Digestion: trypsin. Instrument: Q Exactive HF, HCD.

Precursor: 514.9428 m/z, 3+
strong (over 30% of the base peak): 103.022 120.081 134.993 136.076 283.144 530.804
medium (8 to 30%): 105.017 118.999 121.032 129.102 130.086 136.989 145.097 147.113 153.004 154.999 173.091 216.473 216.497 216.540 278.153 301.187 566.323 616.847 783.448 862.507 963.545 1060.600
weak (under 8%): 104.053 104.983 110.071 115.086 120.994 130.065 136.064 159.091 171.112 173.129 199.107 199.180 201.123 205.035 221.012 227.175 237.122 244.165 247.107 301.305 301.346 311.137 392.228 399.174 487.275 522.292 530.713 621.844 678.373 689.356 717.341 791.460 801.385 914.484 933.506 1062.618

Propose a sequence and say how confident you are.
FYTAPTAIRMLMK
P(correct): 99%
Next best: none

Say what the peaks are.
147.113 [y1], 278.153 [y2], 678.373 [y5], 791.460 [y6], 862.507 [y7], 963.545 [y8], 1060.600 [y9], 530.804 [y9++], 566.323 [y10++], 616.847 [y11++], 311.137 [b2], 129.102 [y1-H2O], 130.086 [y1-NH3], 522.292 [y9-NH3++], 283.144 [a2], 145.097 [int(TA-CO)], 171.112 [int(PT-CO)], 173.091 [int(TA)], 199.107 [int(PT)], 104.053 [M immonium], 120.081 [F immonium], 136.076 [Y immonium]

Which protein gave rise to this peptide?
Acetyl-coenzyme A synthetase, cytoplasmic (Acss2, Q9QXG4), residues 406 to 418 (other genes whose proteins hold it: 1).

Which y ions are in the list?
y1, y2, y5, y6, y7, y8, y9, y10 and y11.